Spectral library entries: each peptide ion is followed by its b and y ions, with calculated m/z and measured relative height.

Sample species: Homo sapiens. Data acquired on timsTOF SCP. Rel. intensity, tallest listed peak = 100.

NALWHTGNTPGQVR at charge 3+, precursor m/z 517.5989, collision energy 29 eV
ion 274.187: 8 <y2>
ion 278.664: 39 <y5++>
ion 299.171: 11 <b3>
ion 329.188: 11 <y6++>
ion 390.693: 8 <b7++>
ion 402.246: 9 <y3>
ion 447.714: 15 <b8++>
ion 459.267: 25 <y4>
ion 485.251: 10 <b4>
ion 498.238: 8 <b9++>
ion 533.773: 39 <y10++>
ion 556.320: 100 <y5>
ion 575.275: 7 <b11++>
ion 622.310: 13 <b5>
ion 626.813: 24 <y11++>
ion 657.368: 17 <y6>
ion 683.355: 9 <y12++>
ion 718.873: 14 <y13++>
ion 723.357: 11 <b6>
ion 771.411: 17 <y7>
ion 780.379: 7 <b7>
ion 828.432: 18 <y8>
ion 894.422: 8 <b8>
ion 929.480: 30 <y9>
ion 995.469: 3 <b9>
ion 1066.539: 14 <y10>

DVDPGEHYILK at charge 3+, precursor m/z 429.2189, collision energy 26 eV
ion 260.197: 39 <y2>
ion 330.130: 37 <b3>
ion 373.281: 30 <y3>
ion 401.727: 56 <y6++>
ion 430.237: 44 <y7++>
ion 478.764: 100 <y8++>
ion 536.277: 58 <y9++>
ion 536.344: 21 <y4>
ion 673.403: 27 <y5>
ion 802.446: 45 <y6>
ion 859.467: 34 <y7>

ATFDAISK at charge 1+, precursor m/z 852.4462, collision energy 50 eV
ion 234.145: 22 <y2>
ion 347.229: 26 <y3>
ion 418.266: 38 <y4>
ion 435.187: 100 <b4>
ion 506.225: 57 <b5>
ion 533.293: 30 <y5>
ion 619.309: 35 <b6>
ion 680.361: 33 <y6>
ion 706.341: 17 <b7>
ion 781.409: 20 <y7>

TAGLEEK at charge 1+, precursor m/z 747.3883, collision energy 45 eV
ion 230.114: 49 <b3>
ion 276.155: 74 <y2>
ion 343.198: 77 <b4>
ion 405.198: 100 <y3>
ion 472.240: 78 <b5>
ion 518.282: 52 <y4>
ion 575.304: 42 <y5>
ion 601.283: 82 <b6>
ion 646.341: 59 <y6>

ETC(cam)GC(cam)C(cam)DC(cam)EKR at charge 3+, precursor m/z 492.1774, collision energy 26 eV
ion 432.257: 64 <y3>
ion 434.176: 100 <y6++>
ion 514.191: 71 <y7++>
ion 542.702: 88 <y8++>
ion 592.287: 57 <y4>
ion 622.717: 81 <y9++>
ion 707.314: 41 <y5>
ion 867.345: 52 <y6>
ion 1027.375: 47 <y7>
ion 1084.397: 45 <y8>

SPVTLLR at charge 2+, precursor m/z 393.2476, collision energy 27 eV
ion 288.203: 11 <y2>
ion 385.208: 10 <b4>
ion 401.287: 11 <y3>
ion 502.335: 100 <y4>
ion 601.403: 68 <y5>
ion 611.376: 7 <b6>
ion 698.456: 7 <y6>

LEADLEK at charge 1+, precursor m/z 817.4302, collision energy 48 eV
ion 276.155: 62 <y2>
ion 314.171: 89 <b3>
ion 389.239: 82 <y3>
ion 429.198: 100 <b4>
ion 504.266: 24 <y4>
ion 542.282: 87 <b5>
ion 671.325: 60 <b6>
ion 704.346: 53 <y6>

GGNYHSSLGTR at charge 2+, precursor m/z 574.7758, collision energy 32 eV
ion 446.272: 66 <y4>
ion 533.304: 79 <y5>
ion 620.336: 100 <y6>
ion 757.395: 11 <y7>
ion 920.458: 83 <y8>
ion 974.433: 42 <b10>

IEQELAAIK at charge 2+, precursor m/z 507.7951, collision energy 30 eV
ion 331.234: 68 <y3>
ion 371.193: 43 <b3>
ion 402.271: 74 <y4>
ion 515.355: 40 <y5>
ion 644.398: 100 <y6>
ion 755.393: 27 <b7>
ion 772.456: 63 <y7>
ion 901.499: 20 <y8>

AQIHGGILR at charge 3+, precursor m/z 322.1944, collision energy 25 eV
ion 326.698: 69 <y6++>
ion 401.287: 39 <y3>
ion 458.309: 71 <y4>
ion 515.330: 100 <y5>
ion 652.389: 66 <y6>
ion 765.473: 57 <y7>

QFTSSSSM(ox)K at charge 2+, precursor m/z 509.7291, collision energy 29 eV
ion 468.212: 52 <y4>
ion 555.244: 98 <y5>
ion 642.276: 100 <y6>
ion 743.324: 89 <y7>
ion 890.392: 47 <y8>